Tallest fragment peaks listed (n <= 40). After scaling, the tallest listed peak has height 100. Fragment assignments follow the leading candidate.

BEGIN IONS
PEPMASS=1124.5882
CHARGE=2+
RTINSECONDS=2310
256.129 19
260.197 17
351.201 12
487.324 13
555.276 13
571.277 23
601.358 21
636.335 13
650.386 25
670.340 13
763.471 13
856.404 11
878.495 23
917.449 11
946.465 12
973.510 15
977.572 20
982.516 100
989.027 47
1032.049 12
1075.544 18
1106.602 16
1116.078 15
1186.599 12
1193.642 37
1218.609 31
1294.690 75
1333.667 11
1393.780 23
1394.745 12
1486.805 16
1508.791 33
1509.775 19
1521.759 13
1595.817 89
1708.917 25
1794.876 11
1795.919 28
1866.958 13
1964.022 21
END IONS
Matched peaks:
b9: 946.465
y19^2+: 989.027
p-NH3^2+: 1116.078
y15: 1486.805
Proposed sequence: VGDPQQHALEVLSTVLSGQGGR [60%]; none of these [40%]
Neutral mass: 2247.162 Da

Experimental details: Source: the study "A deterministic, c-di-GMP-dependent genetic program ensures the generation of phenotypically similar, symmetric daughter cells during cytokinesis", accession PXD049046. This one is from Myxococcus xanthus. Recorded for this sample: material: cells; treatment: biotin 100 µM and cephalexin 35 µg/ml; time: 4 h; medium: 1% CTT liquid medium; extract: streptavidin enrichment of biotinylated proteins, on-bead tryptic digest. Proteins were cut into peptides with trypsin. Peptides were fragmented with HCD and the spectra were recorded on Orbitrap Exploris 480.